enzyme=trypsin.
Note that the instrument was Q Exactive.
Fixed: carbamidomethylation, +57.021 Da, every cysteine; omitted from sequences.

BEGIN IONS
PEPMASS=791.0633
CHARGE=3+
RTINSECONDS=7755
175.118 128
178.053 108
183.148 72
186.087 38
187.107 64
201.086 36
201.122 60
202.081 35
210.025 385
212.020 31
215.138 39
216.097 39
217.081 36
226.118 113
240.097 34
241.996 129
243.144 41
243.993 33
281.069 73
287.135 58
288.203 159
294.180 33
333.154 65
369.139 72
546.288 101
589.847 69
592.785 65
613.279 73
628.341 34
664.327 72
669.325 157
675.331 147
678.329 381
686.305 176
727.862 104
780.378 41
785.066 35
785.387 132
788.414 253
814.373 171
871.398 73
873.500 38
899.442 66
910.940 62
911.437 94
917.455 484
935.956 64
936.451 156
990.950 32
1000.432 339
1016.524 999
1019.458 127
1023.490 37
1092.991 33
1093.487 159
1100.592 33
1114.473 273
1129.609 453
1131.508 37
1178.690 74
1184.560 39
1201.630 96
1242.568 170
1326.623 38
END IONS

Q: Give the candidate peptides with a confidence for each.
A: AEERAEQGENKIVELEEELR
ID confidence: 99%

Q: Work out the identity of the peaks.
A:
175.12,y1
288.20,y2
546.29,y4
675.33,y5
788.41,y6
917.46,y7
1016.52,y8
1129.61,y9
201.09,b2
686.31,b6
814.37,b7
1000.43,b9
1114.47,b10
1242.57,b11
678.33,b12++
727.86,b13++
899.44,y7-H2O
613.28,b11-NH3++
669.33,b12-H2O++
785.39,p-NH3+++
186.09,internal QG
243.14,internal NK

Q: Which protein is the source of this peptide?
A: Tropomyosin-1, isoforms 33/34 (Tm1, P49455), residues 179 to 198 (not unique: other genes encoding it, 2).

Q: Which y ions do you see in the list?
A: y1, y2, y4, y5, y6, y7, y8 and y9.